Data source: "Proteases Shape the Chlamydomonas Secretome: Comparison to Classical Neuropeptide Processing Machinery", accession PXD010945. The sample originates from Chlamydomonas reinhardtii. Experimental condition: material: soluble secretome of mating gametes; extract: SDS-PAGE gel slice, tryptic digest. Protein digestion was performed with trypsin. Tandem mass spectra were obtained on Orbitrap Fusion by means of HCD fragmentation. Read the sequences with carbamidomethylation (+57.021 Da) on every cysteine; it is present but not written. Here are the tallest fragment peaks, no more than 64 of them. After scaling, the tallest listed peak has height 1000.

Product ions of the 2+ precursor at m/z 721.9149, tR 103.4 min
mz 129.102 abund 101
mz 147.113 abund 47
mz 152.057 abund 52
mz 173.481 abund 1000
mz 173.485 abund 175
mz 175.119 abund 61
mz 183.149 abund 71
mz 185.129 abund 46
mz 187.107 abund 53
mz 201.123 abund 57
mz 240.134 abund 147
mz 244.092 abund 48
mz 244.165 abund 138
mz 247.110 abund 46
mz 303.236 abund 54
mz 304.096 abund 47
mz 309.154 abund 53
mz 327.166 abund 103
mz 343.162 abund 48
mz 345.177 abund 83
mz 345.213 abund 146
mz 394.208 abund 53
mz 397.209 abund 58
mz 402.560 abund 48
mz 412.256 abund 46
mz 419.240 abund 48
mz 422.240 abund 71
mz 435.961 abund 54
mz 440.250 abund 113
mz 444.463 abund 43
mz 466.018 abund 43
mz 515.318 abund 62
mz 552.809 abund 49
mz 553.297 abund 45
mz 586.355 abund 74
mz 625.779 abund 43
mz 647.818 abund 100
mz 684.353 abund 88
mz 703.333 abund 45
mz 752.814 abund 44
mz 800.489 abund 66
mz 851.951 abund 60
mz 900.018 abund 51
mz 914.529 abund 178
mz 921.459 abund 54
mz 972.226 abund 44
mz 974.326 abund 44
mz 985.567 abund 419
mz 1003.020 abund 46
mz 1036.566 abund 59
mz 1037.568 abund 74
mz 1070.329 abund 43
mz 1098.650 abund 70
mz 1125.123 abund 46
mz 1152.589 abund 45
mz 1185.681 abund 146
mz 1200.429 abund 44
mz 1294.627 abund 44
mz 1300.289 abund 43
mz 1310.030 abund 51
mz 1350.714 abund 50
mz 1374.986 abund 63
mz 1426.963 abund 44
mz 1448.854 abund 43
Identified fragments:
- y(1) +K, 147.11
- y(2) +P, 244.17
- y(3) +T, 345.21
- y(5) +GL, 515.32
- y(6) +A, 586.36
- y(8) +TL, 800.49
- y(9) +N, 914.53
- y(10) +A, 985.57
- y(11) +I, 1098.65
- y(12) +S, 1185.68
- b(4), 345.18
- y(1)-H2O, 129.10
- b(3)-H2O, 240.13
- b(4)-H2O, 327.17
- b(5)-H2O, 440.25
Ranked matches:
  GTVSIANTLAGLTPK, 99%
Modified residues: none | Elemental formula: C63H111N17O21 | Matched intensity: 34% | Taxon: Chlamydomonas reinhardtii | Peptide ends: one end was not made by the enzyme | Order not fixed by the main ion series: G1-V3, T8-L9, G11-L12